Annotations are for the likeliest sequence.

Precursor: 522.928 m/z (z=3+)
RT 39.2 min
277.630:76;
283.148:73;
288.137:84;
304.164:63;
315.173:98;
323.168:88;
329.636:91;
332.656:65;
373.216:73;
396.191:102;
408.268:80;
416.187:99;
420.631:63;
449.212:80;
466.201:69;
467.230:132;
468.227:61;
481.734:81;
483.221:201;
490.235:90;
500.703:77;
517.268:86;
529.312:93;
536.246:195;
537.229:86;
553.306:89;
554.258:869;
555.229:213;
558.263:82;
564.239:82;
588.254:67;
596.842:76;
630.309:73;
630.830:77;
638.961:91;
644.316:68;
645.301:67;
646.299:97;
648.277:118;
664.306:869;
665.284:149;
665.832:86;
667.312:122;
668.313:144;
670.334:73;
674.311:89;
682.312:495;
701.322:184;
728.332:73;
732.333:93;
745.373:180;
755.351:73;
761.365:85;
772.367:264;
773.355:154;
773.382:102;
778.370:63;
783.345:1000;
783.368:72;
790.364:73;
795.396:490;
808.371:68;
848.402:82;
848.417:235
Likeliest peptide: unassigned
Neutral mass: 1565.762 Da

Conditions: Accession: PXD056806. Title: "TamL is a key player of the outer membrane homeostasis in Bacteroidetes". Sample source (organism): Flavobacterium johnsoniae. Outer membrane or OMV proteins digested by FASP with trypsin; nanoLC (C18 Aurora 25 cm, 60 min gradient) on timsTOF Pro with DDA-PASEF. Sample conditions: medium: CYE medium. enzyme=trypsin. Acquired on timsTOF Pro.